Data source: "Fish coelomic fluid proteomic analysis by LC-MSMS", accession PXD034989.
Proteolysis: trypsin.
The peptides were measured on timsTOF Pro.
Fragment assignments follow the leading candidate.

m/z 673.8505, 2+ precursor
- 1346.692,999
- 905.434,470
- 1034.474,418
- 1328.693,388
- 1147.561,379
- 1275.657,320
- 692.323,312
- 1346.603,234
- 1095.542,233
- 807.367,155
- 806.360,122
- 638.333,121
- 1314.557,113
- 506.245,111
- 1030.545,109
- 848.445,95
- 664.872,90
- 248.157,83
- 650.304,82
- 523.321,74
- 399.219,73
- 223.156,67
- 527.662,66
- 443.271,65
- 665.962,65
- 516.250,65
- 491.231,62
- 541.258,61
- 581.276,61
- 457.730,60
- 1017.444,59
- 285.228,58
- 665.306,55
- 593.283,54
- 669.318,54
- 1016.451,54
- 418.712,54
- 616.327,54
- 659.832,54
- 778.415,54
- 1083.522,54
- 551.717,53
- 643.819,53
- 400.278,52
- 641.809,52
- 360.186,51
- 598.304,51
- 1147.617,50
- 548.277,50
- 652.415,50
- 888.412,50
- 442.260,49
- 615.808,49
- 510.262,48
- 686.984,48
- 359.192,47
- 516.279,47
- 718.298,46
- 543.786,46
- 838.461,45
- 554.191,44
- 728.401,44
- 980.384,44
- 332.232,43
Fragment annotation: y2 +TK = 248.157 | y4 +EE = 506.245 | y5 +W = 692.323 | y6 +N = 806.360 | y7 +V = 905.434 | y8 +E = 1034.474 | y9 +I = 1147.561 | y10 +K = 1275.657 | y10++ = 638.333 | b4 = 442.260 | y3-H2O = 359.192 | y7-NH3 = 888.412 | y8-H2O = 1016.451 | y8-NH3 = 1017.444 | b5-H2O = 523.321 | a3 = 285.228 | precursor = 1346.692
Candidate peptides:
#1 AKIEVNWEETK: 99%
Mods: none
Precursor error: -1.0 ppm
Protein: Apolipoprotein A-I-2-like (LOC113058252, A0A6P6LEJ7)
Measured neutral mass: 1345.686 Da